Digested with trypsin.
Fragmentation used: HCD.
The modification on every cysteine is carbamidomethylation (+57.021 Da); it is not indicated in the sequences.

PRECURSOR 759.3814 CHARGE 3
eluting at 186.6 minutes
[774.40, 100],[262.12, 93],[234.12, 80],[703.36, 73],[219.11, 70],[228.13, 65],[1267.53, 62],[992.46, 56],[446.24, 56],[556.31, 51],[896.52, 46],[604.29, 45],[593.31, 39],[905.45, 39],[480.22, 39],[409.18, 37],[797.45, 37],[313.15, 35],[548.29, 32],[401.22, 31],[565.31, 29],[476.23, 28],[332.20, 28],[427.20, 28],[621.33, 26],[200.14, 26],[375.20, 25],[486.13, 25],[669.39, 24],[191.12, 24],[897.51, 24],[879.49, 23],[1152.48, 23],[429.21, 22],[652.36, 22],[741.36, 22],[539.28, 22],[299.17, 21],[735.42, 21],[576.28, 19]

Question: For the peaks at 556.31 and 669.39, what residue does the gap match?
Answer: The residue mass of leucine or isoleucine (L/I) is 113.08, which matches the gap of 113.08.

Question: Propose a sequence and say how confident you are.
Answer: LTNNLIQVIDCSMAVQEEAK (confidence 99%)

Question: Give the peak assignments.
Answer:
* 476.23 = y4+
* 604.29 = y5+
* 703.36 = y6+
* 774.40 = y7+
* 905.45 = y8+
* 992.46 = y9+
* 1152.48 = y10+
* 1267.53 = y11+
* 556.31 = b5+
* 669.39 = b6+
* 797.45 = b7+
* 896.52 = b8+
* 200.14 = y2-H2O+
* 539.28 = b5-NH3+
* 652.36 = b6-NH3+
* 879.49 = b8-NH3+
* 228.13 = int NL
* 299.17 = int AVQ

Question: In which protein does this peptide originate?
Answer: Calcineurin-binding protein cabin-1 (CABIN1, Q9Y6J0), residues 819 to 838.

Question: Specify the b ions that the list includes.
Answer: b5, b6, b7 and b8.

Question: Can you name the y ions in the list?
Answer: y4, y5, y6, y7, y8, y9, y10 and y11.

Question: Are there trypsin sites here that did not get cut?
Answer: The peptide contains none.